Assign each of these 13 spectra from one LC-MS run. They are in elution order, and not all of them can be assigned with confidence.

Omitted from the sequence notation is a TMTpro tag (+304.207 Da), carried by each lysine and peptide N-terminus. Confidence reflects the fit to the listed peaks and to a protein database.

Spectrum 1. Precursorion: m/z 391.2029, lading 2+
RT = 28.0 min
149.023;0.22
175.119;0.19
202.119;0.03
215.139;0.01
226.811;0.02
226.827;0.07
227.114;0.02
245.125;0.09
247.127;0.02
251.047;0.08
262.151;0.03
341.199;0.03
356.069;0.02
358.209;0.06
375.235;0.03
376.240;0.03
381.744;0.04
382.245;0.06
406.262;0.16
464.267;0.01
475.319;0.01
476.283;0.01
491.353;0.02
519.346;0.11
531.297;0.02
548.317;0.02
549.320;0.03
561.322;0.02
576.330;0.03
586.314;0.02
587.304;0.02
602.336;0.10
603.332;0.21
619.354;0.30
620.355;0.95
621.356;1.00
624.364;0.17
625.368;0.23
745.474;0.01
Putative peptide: not identified
Measured neutral mass: 780.391 Da

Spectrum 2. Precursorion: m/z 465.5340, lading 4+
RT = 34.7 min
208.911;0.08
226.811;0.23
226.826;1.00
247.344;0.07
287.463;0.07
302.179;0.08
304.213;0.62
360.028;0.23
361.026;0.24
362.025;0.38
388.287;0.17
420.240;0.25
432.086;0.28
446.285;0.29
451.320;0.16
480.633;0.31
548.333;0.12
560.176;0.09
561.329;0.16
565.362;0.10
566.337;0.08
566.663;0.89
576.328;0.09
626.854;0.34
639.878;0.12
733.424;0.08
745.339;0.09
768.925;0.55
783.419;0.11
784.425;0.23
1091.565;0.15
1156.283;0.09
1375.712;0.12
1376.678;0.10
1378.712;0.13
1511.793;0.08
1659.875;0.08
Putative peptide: not identified
Measured neutral mass: 1858.107 Da

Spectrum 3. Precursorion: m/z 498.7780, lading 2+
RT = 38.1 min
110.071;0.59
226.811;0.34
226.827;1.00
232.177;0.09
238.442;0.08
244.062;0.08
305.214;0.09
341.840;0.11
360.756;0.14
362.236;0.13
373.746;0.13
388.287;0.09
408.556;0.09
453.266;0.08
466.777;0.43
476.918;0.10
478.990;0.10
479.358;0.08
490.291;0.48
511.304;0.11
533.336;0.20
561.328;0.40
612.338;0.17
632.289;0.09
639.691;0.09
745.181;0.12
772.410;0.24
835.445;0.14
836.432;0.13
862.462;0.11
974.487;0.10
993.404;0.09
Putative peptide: unidentified
Measured neutral mass: 995.541 Da

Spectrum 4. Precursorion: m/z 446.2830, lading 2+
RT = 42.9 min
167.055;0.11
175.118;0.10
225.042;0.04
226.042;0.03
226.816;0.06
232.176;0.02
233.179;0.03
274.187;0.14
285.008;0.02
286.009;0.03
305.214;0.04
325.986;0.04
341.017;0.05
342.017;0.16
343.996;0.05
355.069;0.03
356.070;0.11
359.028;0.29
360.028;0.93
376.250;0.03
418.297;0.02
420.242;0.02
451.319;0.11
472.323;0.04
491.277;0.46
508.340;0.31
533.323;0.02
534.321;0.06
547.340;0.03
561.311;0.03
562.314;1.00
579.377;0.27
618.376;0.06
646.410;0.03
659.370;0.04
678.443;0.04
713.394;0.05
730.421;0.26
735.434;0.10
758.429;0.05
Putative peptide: unassigned
Measured neutral mass: 890.551 Da

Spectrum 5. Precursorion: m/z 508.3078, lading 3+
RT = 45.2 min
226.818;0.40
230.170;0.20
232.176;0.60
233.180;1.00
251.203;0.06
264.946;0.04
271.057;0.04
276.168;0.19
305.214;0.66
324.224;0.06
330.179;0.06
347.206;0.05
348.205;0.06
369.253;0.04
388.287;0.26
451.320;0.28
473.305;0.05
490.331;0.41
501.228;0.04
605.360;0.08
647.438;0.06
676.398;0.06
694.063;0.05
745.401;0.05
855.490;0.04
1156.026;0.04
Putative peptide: ASAAAEAPVK [weak, 60%]
Measured neutral mass: 1521.902 Da
Annotated peaks: tag ion (305.214); y3^2 (324.224); y1 (451.320); b4 (605.360); y3 (647.438); b5 (676.398)

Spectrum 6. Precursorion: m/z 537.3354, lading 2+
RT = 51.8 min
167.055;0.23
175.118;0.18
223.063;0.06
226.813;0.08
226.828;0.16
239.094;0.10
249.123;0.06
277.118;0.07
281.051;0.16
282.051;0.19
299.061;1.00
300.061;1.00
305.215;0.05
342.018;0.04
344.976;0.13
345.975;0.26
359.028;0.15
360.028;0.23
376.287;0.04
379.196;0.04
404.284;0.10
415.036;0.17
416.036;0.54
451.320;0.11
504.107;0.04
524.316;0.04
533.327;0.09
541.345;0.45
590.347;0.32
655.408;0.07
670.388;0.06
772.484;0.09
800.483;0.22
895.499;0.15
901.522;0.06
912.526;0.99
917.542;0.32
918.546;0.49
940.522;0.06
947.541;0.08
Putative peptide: VEGPLVR [moderate, 70%]
Measured neutral mass: 1072.656 Da
Annotated peaks: y1 (175.118); tag ion (305.215); a1 (376.287); b1 (404.284); y5-NH3 (524.316); b2 (533.327); y5 (541.345); b3 (590.347); y6 (670.388); a5 (772.484); b5 (800.483)

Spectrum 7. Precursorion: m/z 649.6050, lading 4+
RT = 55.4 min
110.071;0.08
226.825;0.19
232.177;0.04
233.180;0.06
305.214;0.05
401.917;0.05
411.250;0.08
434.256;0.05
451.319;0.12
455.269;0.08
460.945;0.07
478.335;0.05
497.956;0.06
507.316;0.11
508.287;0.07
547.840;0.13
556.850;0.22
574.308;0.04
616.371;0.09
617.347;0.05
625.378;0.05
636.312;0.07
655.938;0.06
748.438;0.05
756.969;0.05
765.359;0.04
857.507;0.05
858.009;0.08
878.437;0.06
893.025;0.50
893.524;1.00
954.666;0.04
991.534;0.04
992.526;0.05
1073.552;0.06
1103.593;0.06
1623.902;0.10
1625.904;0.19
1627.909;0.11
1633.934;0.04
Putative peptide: unidentified
Measured neutral mass: 2594.391 Da
Part of the spectrum fits: ESDELIAKK (3+), giving y1 (451.319); b3 (636.312); b4 (765.359); b5 (878.437); y3 (954.666); b6 (991.534)

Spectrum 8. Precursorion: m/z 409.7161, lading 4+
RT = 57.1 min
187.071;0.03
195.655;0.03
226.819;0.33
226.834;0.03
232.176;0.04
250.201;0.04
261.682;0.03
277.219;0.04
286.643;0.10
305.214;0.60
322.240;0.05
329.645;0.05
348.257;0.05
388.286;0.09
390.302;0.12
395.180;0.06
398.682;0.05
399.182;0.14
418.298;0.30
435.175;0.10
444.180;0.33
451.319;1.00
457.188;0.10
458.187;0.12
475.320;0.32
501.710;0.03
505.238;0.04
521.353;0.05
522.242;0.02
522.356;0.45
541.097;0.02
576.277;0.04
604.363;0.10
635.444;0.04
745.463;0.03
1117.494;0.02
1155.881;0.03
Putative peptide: no confident match
Measured neutral mass: 1634.835 Da

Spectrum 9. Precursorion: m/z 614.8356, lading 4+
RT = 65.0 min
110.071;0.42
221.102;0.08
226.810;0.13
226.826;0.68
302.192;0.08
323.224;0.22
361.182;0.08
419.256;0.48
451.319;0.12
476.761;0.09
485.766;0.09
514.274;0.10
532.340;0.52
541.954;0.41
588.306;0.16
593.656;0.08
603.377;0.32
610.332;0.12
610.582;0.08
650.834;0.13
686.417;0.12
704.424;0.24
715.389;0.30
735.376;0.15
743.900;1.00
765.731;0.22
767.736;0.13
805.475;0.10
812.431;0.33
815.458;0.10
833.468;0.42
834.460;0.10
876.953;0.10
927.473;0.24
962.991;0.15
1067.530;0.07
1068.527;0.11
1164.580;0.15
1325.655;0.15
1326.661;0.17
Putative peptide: unidentified
Measured neutral mass: 2455.313 Da

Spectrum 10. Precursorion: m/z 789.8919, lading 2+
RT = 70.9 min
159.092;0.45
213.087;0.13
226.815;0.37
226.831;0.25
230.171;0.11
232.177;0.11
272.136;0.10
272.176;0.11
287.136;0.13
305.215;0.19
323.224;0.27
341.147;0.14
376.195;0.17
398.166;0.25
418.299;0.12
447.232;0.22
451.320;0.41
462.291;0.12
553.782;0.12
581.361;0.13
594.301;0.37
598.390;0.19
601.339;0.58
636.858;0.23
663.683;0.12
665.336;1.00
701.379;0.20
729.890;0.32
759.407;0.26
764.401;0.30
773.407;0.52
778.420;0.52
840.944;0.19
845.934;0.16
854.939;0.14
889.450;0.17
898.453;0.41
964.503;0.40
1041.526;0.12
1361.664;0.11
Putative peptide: no confident match
Measured neutral mass: 1577.769 Da
Part of the spectrum fits: EKGYDAEGSYSPDGQWIAFASNR (4+), giving y3 (376.195); y4 (447.232); y5 (594.301); y6 (665.336); y7 (778.420); y8 (964.503); y12 (1361.664)

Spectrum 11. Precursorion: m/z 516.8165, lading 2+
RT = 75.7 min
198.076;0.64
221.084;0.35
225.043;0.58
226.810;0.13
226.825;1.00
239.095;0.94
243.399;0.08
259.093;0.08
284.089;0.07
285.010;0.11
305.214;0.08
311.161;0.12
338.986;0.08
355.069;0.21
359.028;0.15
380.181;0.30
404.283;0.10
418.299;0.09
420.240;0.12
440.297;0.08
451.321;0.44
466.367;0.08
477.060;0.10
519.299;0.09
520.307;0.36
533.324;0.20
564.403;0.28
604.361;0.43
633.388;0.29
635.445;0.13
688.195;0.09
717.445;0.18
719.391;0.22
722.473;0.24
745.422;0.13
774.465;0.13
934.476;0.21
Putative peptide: no reliable match
Measured neutral mass: 1031.618 Da

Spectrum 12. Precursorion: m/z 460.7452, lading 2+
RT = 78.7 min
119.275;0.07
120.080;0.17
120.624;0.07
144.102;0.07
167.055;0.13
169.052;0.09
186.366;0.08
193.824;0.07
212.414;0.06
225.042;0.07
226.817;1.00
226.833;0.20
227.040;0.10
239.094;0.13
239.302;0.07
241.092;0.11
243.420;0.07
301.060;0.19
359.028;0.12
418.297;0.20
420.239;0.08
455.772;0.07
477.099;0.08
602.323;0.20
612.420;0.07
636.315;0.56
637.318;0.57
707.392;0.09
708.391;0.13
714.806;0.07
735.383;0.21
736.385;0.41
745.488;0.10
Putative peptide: none found
Measured neutral mass: 919.476 Da

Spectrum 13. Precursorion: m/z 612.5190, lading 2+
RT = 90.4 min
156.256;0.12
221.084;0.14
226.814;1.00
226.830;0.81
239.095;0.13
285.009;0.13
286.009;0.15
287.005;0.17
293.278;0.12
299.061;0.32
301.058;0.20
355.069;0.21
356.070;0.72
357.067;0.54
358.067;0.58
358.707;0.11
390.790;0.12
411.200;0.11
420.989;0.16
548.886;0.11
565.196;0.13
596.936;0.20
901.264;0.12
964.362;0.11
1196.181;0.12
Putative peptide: no confident match
Measured neutral mass: 1223.023 Da

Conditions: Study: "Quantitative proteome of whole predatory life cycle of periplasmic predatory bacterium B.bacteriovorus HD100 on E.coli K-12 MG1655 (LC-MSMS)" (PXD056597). The specimen is from Bdellovibrio bacteriovorus HD100. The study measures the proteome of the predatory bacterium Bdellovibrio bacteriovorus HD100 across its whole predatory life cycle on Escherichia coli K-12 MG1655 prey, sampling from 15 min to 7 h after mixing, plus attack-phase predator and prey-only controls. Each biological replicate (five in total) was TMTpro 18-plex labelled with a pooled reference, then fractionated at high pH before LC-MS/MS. The protease here was trypsin. The data come from Orbitrap Fusion Lumos.